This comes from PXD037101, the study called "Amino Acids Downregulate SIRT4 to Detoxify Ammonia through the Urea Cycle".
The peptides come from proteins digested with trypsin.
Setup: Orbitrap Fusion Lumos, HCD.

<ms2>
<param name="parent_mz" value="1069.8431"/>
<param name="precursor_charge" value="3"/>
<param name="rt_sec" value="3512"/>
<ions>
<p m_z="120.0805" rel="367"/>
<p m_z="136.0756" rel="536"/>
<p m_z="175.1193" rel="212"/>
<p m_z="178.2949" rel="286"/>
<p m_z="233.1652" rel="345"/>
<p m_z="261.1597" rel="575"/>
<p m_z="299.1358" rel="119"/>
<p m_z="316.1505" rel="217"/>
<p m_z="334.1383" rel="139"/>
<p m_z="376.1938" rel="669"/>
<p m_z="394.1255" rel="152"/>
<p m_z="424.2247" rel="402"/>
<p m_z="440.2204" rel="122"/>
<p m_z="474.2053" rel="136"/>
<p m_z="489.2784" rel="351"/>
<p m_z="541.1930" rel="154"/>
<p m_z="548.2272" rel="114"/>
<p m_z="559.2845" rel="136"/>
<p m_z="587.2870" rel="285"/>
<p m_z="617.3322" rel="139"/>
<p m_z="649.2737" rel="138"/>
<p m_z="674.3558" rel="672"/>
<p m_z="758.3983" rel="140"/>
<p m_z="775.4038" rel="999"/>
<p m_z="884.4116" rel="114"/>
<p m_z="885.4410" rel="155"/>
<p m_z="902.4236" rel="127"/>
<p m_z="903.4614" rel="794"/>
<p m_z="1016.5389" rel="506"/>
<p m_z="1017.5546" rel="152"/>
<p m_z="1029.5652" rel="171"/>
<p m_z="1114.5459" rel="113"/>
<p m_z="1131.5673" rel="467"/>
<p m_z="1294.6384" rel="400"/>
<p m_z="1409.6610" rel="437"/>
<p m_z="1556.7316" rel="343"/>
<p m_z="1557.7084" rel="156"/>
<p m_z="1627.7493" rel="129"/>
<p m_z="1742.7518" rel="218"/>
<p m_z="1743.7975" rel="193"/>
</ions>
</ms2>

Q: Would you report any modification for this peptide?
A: No, none to report.

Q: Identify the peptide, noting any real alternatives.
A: IFYYIDSLSYTVDAFDYDLQTGQISNR 99%

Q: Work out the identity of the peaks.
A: y1 +R 175.12; y3 +SN 376.19; y4 +I 489.28; y5 +Q 617.33; y6 +G 674.36; y7 +T 775.40; y8 +Q 903.46; y9 +L 1016.54; y10 +D 1131.57; y11 +Y 1294.64; y12 +D 1409.66; y13 +F 1556.73; y14 +A 1627.75; b2 +IF 261.16; b3 +Y 424.22; b4 +Y 587.29; b7 +IDS 902.42; y8-H2O 885.44; y10-NH3 1114.55; b7-H2O 884.41; a2 233.17; int IDS 316.15; int DAF 334.14; int DYD 394.13; int YYI 440.22; int FDYD 541.19; F immonium 120.08; Y immonium 136.08

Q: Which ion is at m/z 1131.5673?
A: For m/z 1131.5673, the assignment is y10: the last 10 residues (DLQTGQISNR), charge 1+.

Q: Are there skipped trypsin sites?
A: No.